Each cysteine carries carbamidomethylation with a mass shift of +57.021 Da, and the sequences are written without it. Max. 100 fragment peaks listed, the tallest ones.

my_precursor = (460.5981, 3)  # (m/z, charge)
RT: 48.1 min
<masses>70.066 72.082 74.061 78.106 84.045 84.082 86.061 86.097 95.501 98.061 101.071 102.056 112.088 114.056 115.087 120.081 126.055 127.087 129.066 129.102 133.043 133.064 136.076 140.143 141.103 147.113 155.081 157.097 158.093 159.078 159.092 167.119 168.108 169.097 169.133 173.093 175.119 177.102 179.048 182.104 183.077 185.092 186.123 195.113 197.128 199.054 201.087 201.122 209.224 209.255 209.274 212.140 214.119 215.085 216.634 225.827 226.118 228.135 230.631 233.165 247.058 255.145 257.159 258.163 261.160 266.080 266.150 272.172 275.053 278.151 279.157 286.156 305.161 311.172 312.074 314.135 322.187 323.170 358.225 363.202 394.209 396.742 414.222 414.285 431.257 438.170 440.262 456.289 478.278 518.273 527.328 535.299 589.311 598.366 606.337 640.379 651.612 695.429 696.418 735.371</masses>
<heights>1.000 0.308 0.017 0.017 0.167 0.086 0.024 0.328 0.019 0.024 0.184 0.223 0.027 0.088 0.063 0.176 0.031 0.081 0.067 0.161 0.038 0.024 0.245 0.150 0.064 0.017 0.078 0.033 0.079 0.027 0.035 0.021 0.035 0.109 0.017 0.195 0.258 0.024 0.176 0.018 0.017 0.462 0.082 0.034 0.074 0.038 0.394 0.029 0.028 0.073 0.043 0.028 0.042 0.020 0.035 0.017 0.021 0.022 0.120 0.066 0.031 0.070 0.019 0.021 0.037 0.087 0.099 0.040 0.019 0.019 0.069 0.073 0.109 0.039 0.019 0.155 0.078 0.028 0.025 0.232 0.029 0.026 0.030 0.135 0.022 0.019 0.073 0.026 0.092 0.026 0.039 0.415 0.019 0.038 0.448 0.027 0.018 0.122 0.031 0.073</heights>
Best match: GAPPAPPPPAAALPR, 99%
Modified residues: none
Molecular formula: C64H102N18O16
Theoretical neutral mass: 1378.7721 Da
Mass error: +0.3 ppm
Explained intensity: 31%
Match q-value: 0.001
Neutral mass: 1378.772 Da
Assignments:
| m/z | ion |
|---|---|
| 175.12 | y1 |
| 272.17 | y2 |
| 456.29 | y4 |
| 527.33 | y5 |
| 598.37 | y6 |
| 695.43 | y7 |
| 396.74 | y8²⁺ |
| 129.07 | b2 |
| 226.12 | b3 |
| 323.17 | b4 |
| 394.21 | b5 |
| 158.09 | y1-NH3 |
| 255.15 | y2-NH3 |
| 305.16 | b4-H2O |
| 101.07 | a2 |
| 214.12 | internal-AAA |
| 266.15 | internal-APP |
| 311.17 | internal-PAAA |
| 363.20 | internal-PPAP |
| 70.07 | P immonium |
| 86.10 | L/I immonium |
| 112.09 | R-NH3 immonium |

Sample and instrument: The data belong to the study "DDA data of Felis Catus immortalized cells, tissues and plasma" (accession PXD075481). Sample: Felis catus. Sample conditions: material: brain tissue; health: healthy. Cleaved with trypsin. Setup: Q Exactive HF, HCD.